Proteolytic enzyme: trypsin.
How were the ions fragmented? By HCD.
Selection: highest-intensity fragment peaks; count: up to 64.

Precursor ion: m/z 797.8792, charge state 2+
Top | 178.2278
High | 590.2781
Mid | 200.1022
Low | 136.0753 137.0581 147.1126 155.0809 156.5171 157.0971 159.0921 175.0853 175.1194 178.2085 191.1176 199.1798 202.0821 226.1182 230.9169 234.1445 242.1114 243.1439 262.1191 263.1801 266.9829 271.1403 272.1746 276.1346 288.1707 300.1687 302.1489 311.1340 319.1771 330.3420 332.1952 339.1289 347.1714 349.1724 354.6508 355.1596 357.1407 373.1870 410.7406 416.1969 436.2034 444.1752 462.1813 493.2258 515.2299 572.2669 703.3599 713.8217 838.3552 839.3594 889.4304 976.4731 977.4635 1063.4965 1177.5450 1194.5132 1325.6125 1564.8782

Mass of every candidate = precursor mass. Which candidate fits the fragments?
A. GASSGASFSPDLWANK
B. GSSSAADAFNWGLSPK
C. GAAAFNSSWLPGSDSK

The answer is GAAAFNSSWLPGSDSK, option C.

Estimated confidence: secure, 99%
Labelled peaks:
ion	m/z
y1	147.11
int PG	155.08
imm. W	159.09
b3	200.10
int NS	202.08
y2	234.14
int PGS	242.11
a4	243.14
int FN	262.12
b4	271.14
int WL-CO	272.17
int WL	300.17
y3	349.17
int PGSD	357.14
y4	436.20
int PGSDS	444.18
y5	493.23
b6-NH3	515.23
y6-H2O	572.27
y6	590.28
y7	703.36
y8	889.43
y9	976.47
y10	1063.50
y11	1177.55